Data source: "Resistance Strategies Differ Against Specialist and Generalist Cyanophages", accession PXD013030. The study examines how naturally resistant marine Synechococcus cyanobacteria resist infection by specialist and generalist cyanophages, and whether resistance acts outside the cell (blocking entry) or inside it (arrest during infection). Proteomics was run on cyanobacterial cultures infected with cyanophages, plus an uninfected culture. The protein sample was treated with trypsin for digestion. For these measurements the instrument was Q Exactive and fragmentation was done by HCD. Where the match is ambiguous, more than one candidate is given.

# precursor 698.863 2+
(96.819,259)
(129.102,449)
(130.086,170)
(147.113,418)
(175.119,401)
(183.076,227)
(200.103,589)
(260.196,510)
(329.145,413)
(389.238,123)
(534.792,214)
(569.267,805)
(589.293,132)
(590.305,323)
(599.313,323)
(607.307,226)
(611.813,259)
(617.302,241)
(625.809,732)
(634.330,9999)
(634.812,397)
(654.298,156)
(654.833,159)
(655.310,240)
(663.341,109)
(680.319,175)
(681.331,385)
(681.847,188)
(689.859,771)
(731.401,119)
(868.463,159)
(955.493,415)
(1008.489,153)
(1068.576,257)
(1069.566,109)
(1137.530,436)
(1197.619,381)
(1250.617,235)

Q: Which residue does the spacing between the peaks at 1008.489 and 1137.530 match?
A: The separation is 129.041, consistent with glutamate (E) at residue mass 129.043.

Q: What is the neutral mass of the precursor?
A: Neutral mass: 1395.711 Da; formula: (m/z − 1.00728) × 2.

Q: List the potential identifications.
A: AQELSHRGEELK
Confidence in the match: almost certain, 99%

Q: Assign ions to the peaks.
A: y(1) +K (147.113), y(2) +L (260.196), y(3) +E (389.238), y(6) +RGE (731.401), y(7) +H (868.463), y(8) +S (955.493), y(9) +L (1068.576), y(9)++ (534.792), y(10) +E (1197.619), y(10)++ (599.313), y(11)++ +Q (663.341), b(2) +AQ (200.103), b(3) +E (329.145), b(9) (1008.489), b(10) +E (1137.530), b(10)++ (569.267), b(11) +L (1250.617), b(11)++ (625.809), y(1)-H2O (129.102), y(1)-NH3 (130.086), y(10)-H2O++ (590.305), y(11)-NH3++ (654.833), b(2)-NH3 (183.076), parent-H2O++ (689.859)

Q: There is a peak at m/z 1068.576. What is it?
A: The peak at m/z 1068.576 is the ion y(9), which here means the last 9 residues (LSHRGEELK), charge 1+.

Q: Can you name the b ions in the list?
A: b2, b3, b9, b10 and b11.

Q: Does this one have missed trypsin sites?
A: The number of missed sites is 1: after R7.